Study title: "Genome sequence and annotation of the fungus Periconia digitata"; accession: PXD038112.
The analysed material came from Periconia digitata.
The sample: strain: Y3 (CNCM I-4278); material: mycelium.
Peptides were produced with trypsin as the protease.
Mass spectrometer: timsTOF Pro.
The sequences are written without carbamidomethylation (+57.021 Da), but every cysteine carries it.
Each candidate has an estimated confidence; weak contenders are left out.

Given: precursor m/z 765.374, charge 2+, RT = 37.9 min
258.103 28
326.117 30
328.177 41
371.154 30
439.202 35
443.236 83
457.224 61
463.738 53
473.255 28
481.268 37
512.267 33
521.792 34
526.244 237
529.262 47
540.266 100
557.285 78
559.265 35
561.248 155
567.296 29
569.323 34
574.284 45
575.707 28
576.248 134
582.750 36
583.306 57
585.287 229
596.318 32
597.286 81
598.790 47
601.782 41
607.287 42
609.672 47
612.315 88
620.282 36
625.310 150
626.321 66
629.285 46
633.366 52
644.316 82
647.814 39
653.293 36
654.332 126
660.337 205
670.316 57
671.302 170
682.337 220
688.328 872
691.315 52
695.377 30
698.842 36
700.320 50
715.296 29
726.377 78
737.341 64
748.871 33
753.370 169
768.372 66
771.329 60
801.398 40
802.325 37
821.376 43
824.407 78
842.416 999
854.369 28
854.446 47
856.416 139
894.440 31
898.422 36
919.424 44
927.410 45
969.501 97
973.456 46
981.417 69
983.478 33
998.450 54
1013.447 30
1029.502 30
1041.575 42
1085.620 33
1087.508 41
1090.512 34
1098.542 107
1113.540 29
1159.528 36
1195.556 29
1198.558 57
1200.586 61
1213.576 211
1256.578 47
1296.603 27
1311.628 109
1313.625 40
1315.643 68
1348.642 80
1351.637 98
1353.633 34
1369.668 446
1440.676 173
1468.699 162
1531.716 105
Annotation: 561.248 -> y6 | 842.416 -> y9 | 973.456 -> y10 | 1087.508 -> y11 | 1200.586 -> y12 | 557.285 -> b5 | 688.328 -> b6 | 856.416 -> b8 | 969.501 -> b9 | 1098.542 -> b10 | 1213.576 -> b11 | 1369.668 -> b13 | 1440.676 -> b14 | 824.407 -> y9-H2O | 1311.628 -> y13-H2O | 540.266 -> b5-NH3 | 670.316 -> b6-H2O | 671.302 -> b6-NH3 | 1195.556 -> b11-H2O | 1351.637 -> b13-H2O | 660.337 -> a6 | 457.224 -> int LEDV | 526.244 -> int PALED | 625.310 -> int PALEDV
Call: LSEINMPALEDVGAA
P(correct): 0.99
PTMs: none; Molecular formula: C65H108N16O24S; Theoretical neutral mass: 1528.7443 Da; Source protein: Uncharacterized protein (PDIGIT_LOCUS11428, A0A9W4XRT3); Position in protein: 277-291; Organism: Periconia digitata; Peptide ends: one end was not made by the enzyme